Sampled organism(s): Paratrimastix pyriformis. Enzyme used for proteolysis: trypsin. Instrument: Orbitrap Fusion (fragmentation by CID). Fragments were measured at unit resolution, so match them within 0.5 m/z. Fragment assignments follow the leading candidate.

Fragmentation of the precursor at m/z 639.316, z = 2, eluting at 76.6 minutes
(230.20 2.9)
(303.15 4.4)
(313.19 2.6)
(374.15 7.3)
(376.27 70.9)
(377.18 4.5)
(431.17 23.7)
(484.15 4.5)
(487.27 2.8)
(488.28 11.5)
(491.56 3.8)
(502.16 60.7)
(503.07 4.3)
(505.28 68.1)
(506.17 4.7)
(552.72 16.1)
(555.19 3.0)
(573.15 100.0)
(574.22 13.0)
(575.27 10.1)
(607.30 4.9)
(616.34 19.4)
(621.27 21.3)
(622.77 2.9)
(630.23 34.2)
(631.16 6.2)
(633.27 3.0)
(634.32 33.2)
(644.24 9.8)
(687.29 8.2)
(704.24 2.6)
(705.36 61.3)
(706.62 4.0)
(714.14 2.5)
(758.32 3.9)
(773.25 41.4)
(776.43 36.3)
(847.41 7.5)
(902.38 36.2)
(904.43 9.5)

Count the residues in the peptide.
Residue count: 10.

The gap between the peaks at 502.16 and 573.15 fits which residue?
The spacing comes out at 70.99. That corresponds to alanine (A), residue mass 71.04.

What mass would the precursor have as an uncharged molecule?
1276.617 Da = 2 × (m/z − 1.00728).

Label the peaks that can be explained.
y1 +K[TMT6plex] 376.27
y2 +E 505.28
y3 +E 634.32
y4 +A 705.36
y5 +A 776.43
y6 +A 847.41
y7 +G 904.43
y9^2 +EA 552.72
b2 +[Acetyl]-ME 303.15
b3 +A 374.15
b4 +G 431.17
b5 +A 502.16
b6 +A 573.15
b7 +A 644.24
b8 +E 773.25
b9 +E 902.38
y2-H2O 487.27
y3-H2O 616.34
y4-H2O 687.29
y5-H2O 758.32
b5-H2O 484.15
b6-H2O 555.19
y2-NH3 or y8^2 488.28
prec-H2O^2 630.23
y1 iso1 377.18
b5 iso1 503.07
y2 iso1 506.17
b6 iso1 574.22

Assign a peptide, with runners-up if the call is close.
#1 [Acetyl]-MEAGAAAEEK[TMT6plex] (99%)

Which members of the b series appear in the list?
b2, b3, b4, b5, b6, b7, b8 and b9.

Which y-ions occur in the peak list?
y1, y2, y3, y4, y5, y6, y7 and y9.

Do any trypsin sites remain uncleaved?
No missed sites.

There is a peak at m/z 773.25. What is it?
m/z 773.25 represents b8, namely the first 8 residues (MEAGAAAE), charge 1+.